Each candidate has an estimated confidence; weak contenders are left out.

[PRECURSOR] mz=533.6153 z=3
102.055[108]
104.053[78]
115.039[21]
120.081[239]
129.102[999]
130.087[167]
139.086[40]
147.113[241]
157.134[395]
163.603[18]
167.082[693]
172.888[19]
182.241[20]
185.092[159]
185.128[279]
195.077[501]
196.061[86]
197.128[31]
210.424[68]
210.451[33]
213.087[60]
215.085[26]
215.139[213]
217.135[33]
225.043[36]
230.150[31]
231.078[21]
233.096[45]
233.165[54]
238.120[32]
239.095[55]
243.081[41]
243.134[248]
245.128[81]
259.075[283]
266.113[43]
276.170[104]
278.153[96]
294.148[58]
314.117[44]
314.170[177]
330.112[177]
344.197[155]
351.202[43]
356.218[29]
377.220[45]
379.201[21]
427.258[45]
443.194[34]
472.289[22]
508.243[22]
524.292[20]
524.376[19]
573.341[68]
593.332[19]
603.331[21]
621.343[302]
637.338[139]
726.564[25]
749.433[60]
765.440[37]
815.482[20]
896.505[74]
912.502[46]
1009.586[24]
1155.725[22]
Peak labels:
  147.11 y1
  278.15 y2
  377.22 y3
  524.29 y4
  621.34 y5
  749.43 y6
  896.51 y7
  1009.59 y8
  129.10 y1-H2O
  130.09 y1-NH3
  213.09 b2-CH4SO
  259.08 b2-H2O
  330.11 b3-H2O
  443.19 b4-H2O
  102.06 a1
  314.17 ALE internal
  344.20 PFV internal
  356.22 LEL internal
  427.26 ALEL internal
  472.29 KPFV internal
  104.05 Imm-M
  120.08 Imm-F
Best match: EM[Oxidation]ALELFKPFVMK
Confidence: very high, 99%
Mods: oxidation on M2
Matched intensity: 46%
Bond coverage: 8 of 12
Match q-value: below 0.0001
Protein's organism: Bacillus subtilis
Order not fixed by the main ion series: E1-E5

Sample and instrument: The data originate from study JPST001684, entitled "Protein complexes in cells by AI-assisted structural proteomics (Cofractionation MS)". The sample material stems from Bacillus subtilis subsp. subtilis str. 168. Experimental condition: strain: 168. The proteins had been digested by trypsin. The instrument used was Q Exactive.